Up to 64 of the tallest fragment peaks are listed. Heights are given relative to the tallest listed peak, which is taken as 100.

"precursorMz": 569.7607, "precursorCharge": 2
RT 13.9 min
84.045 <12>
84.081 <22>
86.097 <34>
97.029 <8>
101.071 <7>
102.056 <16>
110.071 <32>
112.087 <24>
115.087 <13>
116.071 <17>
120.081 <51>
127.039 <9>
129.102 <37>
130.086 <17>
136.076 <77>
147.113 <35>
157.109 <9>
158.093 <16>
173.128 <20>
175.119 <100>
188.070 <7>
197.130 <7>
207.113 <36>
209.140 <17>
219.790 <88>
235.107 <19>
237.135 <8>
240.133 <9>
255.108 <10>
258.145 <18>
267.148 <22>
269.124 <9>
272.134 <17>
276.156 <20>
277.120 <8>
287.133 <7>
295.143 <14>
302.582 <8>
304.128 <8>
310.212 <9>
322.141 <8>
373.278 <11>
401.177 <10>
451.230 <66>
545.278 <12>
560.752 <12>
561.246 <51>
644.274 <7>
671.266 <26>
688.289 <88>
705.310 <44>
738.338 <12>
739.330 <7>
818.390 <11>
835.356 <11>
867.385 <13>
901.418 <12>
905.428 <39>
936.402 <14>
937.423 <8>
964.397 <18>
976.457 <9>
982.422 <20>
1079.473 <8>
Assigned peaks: 84.05 [immonium E-H2O]; 102.06 [immonium E]; 112.09 [immonium R-NH3]; 120.08 [immonium F]; 157.11 [y1-H2O]; 158.09 [y1-NH3]; 175.12 [y1]; 255.11 [b2-NH3]; 272.13 [b2]; 287.13 [b5^2]; 401.18 [b3]; 451.23 [y3]; 560.75 [precursor-H2O^2]; 561.25 [precursor-NH3^2]; 671.27 [b6-NH3]; 688.29 [b6]; 738.34 [y6]; 835.36 [b7]; 867.39 [y7]; 936.40 [a8]; 964.40 [b8]; 982.42 [y8]
Candidate: RDEATDFER
Confidence: high
Not ruled out: nothing close
Mods: none
Calculated mass: 1137.5051 Da
Mass error: +1.6 ppm
Backbone bonds with an ion: 7 of 8
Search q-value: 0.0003
Protein: 60S ribosomal protein L14, putative (PF3D7_1431700, Q8ILE8)
Residues: 120-128
Protein's organism: Plasmodium falciparum
Observed mass: 1137.507 Da

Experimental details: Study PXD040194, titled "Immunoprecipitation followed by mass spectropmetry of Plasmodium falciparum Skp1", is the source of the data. organism=Plasmodium falciparum 3D7. Proteins were subjected to digestion with trypsin. Instrument: Q Exactive HF (fragmentation by HCD).